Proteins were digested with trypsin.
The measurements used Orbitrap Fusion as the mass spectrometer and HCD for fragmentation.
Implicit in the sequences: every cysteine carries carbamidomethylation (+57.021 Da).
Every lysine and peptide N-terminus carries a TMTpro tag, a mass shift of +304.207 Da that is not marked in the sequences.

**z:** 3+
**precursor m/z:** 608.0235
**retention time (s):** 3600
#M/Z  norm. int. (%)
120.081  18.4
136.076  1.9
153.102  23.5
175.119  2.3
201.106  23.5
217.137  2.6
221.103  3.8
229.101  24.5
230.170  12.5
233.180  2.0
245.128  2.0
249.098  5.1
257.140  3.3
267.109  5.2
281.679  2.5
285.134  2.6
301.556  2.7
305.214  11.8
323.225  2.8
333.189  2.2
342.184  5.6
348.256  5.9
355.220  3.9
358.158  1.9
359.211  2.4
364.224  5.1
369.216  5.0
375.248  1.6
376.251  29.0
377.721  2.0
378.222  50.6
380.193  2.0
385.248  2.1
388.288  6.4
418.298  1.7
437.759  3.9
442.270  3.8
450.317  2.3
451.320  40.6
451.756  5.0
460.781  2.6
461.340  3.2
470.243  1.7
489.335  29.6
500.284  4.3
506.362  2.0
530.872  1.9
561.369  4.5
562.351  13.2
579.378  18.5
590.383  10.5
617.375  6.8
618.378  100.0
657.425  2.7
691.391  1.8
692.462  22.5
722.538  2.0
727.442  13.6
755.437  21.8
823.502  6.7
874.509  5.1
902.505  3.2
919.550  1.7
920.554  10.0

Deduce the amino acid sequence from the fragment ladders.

In neutral form, the 3+ precursor at m/z 608.0235 has a mass of 1821.049 Da.

For the y series, read from the C-terminus and start from water plus a proton (19.018):
y1 451.320: +432.302 = K(+304.21)
y2 579.378: +128.058 = Q
y3 692.462: +113.084 = L/I
y4 823.502: +131.040 = M
y5 920.554: +97.052 = P
MH+ minus the last y ion: 901.50 = a gap, left open

b series, read from the N-terminus, beginning at a proton (1.007):
b1 376.251: +375.244 = A with the terminal +304.21
b2 489.335: +113.084 = L/I
b3 618.378: +129.043 = E
b4 755.437: +137.059 = H
b5 902.505: +147.068 = F

The matched peptide reads ALEHFPMLQK and has a calculated mass of 1821.047 Da. Caveat: nothing in these steps tells L from I.

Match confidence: confident, 99%
Fragment assignments: 120.081 = Imm-F | 201.106 = internal PM-CO | 229.101 = internal PM | 245.128 = internal FP | 249.098 = internal EH-H2O | 257.140 = internal HF-CO | 267.109 = internal EH | 281.679 = y(2)-NH3^2 | 285.134 = internal HF | 305.214 = whole tag | 342.184 = internal PML | 348.256 = a(1) | 369.216 = b(4)-H2O^2 | 376.251 = b(1) | 378.222 = b(4)^2 | 380.193 = internal LEH | 451.320 = y(1) | 451.756 = b(5)^2 | 460.781 = y(5)^2 | 461.340 = a(2) | 470.243 = internal PMLQ | 489.335 = b(2) | 500.284 = b(6)^2 | 561.369 = y(2)-H2O | 562.351 = y(2)-NH3 | 579.378 = y(2) | 590.383 = a(3) | 618.378 = b(3) | 692.462 = y(3) | 727.442 = a(4) | 755.437 = b(4) | 823.502 = y(4) | 874.509 = a(5) | 902.505 = b(5) | 920.554 = y(5)